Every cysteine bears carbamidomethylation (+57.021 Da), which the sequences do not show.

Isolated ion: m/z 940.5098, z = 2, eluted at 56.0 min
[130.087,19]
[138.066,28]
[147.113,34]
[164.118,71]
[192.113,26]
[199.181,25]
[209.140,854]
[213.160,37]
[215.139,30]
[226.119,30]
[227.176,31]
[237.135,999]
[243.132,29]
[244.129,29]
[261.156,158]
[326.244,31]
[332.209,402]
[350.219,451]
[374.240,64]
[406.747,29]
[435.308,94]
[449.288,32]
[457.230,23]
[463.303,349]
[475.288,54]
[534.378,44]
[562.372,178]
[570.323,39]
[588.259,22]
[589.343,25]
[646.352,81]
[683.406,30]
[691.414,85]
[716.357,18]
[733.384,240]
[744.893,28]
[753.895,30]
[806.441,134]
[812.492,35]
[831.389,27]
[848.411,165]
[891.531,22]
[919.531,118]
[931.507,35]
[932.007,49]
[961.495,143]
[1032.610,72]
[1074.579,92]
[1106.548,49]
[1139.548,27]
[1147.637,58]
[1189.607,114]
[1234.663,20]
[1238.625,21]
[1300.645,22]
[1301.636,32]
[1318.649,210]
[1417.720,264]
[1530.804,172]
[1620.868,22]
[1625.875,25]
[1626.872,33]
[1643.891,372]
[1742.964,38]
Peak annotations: 147.113 [y1]; 261.156 [y2]; 374.240 [y3]; 475.288 [y4]; 646.352 [y6]; 733.384 [y7]; 848.411 [y8]; 961.495 [y9]; 1074.579 [y10]; 1189.607 [y11]; 1318.649 [y12]; 1417.720 [y13]; 1530.804 [y14]; 1643.891 [y15]; 1742.964 [y16]; 237.135 [b2]; 350.219 [b3]; 463.303 [b4]; 562.372 [b5]; 691.414 [b6]; 806.441 [b7]; 919.531 [b8]; 1032.610 [b9]; 1147.637 [b10]; 1234.663 [b11]; 753.895 [b14^2+]; 130.087 [y1-NH3]; 244.129 [y2-NH3]; 716.357 [y7-NH3]; 831.389 [y8-NH3]; 1300.645 [y12-H2O]; 1625.875 [y15-H2O]; 1626.872 [y15-NH3]; 332.209 [b3-H2O]; 744.893 [b14-H2O^2+]; 209.140 [a2]; 435.308 [a4]; 534.378 [a5]; 891.531 [a8]; 931.507 [precursor-H2O^2+]; 199.181 [int. LI-CO]; 213.160 [int. VL]; 215.139 [int. TL]; 227.176 [int. LI]; 326.244 [int. VLI]; 457.230 [int. IVED]; 932.007 [precursor-H2O^2+ 13C]; 1301.636 [y12-H2O 13C]
What it could be:
1. HVLIVEDIIDSGNTLNK - very strong, 99%
Modified residues: none
Chemical formula: C82H138N22O28
Calculated monoisotopic mass: 1879.0051 Da
Precursor mass error: -0.0 ppm
Cleavages seen: 15 of 16
Residues whose order the peaks leave open: G12-N13

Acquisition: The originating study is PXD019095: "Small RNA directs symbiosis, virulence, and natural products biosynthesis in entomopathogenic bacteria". Source organism: Photorhabdus laumondii. The proteins underwent trypsin digestion. What were the spectra measured on? Q Exactive.